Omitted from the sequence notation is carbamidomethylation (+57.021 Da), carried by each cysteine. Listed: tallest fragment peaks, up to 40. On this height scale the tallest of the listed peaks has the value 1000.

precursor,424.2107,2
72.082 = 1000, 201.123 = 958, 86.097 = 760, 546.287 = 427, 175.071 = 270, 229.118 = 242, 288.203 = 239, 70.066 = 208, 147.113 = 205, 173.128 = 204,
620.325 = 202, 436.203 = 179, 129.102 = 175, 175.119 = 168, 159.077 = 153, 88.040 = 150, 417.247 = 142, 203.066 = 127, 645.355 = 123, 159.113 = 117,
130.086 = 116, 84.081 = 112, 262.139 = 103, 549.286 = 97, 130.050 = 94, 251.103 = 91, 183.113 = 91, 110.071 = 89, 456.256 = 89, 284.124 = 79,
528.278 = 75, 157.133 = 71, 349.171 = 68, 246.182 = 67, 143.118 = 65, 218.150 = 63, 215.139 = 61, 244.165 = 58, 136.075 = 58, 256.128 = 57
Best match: DSVEELR
Reliability: 0.98
Modified residues: none
Mass error: -1.7 ppm
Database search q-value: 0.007
Species: Glycine max
Order taken from the database: D1-S2
Identified fragments: 72.082 imm V; 86.097 imm L/I; 88.040 a1; 175.071 a2; 175.119 y1; 201.123 VE-CO internal; 203.066 b2; 229.118 VE internal; 284.124 b3-H2O; 288.203 y2; 417.247 y3; 528.278 y4-H2O; 546.287 y4; 645.355 y5

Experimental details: The specimen is from Glycine max. Soybean seeds were inoculated with the rhizobacteria Rhizobium sp. SL42, Hydrogenophaga sp. SL48, or both, with or without Bradyrhizobium japonicum, and grown under optimal or 150 mM NaCl conditions. Leaf proteomes were compared between inoculated and control plants to study growth promotion and salt stress responses. Conditions of this sample: material: leaf; setting: growth chamber, vermiculite; time: 28 days after planting. Digestion enzyme: trypsin. MS used: Q Exactive HF.